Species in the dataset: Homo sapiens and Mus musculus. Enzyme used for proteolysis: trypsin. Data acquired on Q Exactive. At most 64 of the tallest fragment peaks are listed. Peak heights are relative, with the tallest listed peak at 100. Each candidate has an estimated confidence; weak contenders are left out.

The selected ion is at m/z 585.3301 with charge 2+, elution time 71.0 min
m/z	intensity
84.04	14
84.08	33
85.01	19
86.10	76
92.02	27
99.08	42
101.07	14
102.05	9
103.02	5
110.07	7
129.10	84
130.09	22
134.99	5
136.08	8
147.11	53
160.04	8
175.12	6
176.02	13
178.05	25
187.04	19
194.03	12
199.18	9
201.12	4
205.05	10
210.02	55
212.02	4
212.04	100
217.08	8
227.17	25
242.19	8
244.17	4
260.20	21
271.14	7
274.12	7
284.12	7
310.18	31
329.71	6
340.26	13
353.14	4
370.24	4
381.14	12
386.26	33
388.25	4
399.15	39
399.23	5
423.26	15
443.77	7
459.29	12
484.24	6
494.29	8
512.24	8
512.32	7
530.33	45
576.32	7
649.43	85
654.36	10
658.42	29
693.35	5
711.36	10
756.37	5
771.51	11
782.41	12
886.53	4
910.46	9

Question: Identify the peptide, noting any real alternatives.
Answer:
1) (pyro)-QATDLKAAQLK - firm

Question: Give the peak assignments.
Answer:
129.10	y(1)-18
86.10	immonium L/I
147.11	y(1)
530.33	y(5)
399.15	b(4)
84.08	immonium K-17
386.26	y(7)(2+)
658.42	y(6)
130.09	y(1)-17
260.20	y(2)
101.07	immonium Q
84.04	a(1)
381.14	b(4)-18
782.41	b(8)
459.29	y(4)
771.51	y(7)
711.36	b(7)
910.46	b(9)
242.19	y(2)-18
512.24	b(5)
494.29	y(9)(2+)
271.14	internal AAQ
443.77	y(8)(2+)
284.12	b(3)
576.32	prec-18(2+)
484.24	a(5)
329.71	y(6)(2+)
693.35	b(7)-18
388.25	y(3)
370.24	y(3)-18
886.53	y(8)

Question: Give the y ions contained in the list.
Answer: y1, y2, y3, y4, y5, y6, y7, y8 and y9.

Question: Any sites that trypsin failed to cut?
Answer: Count: 1. Location: after K6.

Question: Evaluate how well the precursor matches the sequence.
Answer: Calc. m/z 585.3299, error +0.4 ppm.

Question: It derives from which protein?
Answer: G patch domain-containing protein 1 (GPATCH1, Q9BRR8, Homo sapiens), residues 451 to 461.